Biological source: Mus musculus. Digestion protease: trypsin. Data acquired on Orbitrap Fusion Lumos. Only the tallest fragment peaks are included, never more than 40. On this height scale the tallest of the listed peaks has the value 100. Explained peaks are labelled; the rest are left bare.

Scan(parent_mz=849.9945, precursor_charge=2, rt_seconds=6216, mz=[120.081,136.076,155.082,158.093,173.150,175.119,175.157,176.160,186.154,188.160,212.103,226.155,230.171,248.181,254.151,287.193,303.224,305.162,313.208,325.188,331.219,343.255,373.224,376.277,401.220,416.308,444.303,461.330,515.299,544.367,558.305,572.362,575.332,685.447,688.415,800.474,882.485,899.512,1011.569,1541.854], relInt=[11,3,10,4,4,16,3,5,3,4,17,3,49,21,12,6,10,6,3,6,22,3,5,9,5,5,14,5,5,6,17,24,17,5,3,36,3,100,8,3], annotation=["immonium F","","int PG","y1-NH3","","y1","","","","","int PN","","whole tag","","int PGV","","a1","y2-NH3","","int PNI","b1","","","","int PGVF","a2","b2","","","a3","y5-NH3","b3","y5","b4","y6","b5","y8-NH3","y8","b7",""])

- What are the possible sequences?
  (tmt)-TLQLDPNIPGVFR [99%]

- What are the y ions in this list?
  y1, y5, y6 and y8.